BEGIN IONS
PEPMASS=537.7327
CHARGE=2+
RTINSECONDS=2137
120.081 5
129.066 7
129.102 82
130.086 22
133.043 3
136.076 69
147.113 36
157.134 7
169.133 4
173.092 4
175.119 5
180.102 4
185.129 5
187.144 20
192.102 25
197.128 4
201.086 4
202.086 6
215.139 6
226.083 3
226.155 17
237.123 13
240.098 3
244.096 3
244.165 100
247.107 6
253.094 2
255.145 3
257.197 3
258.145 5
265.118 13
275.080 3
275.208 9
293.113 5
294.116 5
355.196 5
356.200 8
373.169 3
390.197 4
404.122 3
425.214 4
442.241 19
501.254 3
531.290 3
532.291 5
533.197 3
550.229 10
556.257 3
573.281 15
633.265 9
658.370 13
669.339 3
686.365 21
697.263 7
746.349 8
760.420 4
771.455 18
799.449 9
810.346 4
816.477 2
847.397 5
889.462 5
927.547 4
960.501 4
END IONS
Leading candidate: YTLM(ox)C(cam)NEK
Confidence: 99%
Formula: C44H71N11O16S2
Error: -1.2 ppm
Bond coverage: 5 of 7
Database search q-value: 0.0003
Protein match: aminomethyltransferase (gcvT, Q73M82)
Position in protein: 83-90
Fragment matches:
m/z 129.102: y1-H2O
m/z 136.076: imm. Y
m/z 147.113: y1
m/z 130.086: y1-NH3
m/z 265.118: b2
m/z 237.123: a2
m/z 550.229: y4
m/z 633.265: y5-CH4SO
m/z 746.349: y6-CH4SO
m/z 697.263: y5
m/z 247.107: b2-H2O
m/z 847.397: y7-CH4SO
m/z 258.145: y2-H2O
m/z 390.197: y3
m/z 810.346: y6
m/z 404.122: internal C(cam)NE
m/z 373.169: y3-NH3
m/z 533.197: y4-NH3
m/z 133.043: imm. C(cam)

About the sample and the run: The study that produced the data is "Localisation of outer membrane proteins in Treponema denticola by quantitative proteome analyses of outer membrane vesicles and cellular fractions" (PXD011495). Source organism: Treponema denticola ATCC 35405. Recorded for this sample: strain: ATCC 35405. The digestion used trypsin. Acquired on Q Exactive.